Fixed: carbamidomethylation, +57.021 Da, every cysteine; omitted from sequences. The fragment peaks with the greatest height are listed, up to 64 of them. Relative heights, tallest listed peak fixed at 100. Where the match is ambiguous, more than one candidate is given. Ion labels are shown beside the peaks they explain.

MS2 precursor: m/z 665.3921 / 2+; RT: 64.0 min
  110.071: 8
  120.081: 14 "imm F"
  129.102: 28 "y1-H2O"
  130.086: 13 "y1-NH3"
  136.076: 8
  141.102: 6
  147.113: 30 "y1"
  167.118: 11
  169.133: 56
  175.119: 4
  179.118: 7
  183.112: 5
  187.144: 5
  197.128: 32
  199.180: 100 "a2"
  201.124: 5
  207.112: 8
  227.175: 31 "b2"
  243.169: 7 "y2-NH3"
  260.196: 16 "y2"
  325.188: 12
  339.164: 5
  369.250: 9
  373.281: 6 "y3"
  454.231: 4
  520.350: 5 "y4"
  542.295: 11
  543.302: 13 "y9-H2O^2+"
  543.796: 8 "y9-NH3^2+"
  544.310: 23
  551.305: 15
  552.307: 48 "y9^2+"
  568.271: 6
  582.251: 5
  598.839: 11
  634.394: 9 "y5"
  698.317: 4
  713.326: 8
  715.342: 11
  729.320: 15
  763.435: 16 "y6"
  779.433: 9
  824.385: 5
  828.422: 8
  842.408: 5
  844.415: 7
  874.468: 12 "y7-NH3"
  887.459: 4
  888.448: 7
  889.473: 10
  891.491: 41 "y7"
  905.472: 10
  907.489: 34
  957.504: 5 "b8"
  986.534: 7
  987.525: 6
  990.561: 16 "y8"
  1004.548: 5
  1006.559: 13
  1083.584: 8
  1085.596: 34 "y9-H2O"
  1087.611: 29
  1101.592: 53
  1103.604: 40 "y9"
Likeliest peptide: LLP(ox)VQENFLLK (75%)
Measured neutral mass: 1328.770 Da

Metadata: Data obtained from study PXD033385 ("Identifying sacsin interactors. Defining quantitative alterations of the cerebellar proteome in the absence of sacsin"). The study's record names Homo sapiens and Mus musculus. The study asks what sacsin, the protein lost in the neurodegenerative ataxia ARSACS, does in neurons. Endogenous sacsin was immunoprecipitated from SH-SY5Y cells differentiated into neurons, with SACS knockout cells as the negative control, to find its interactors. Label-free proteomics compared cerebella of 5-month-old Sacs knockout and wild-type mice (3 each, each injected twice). The peptides come from proteins digested with trypsin. Acquired with HCD fragmentation.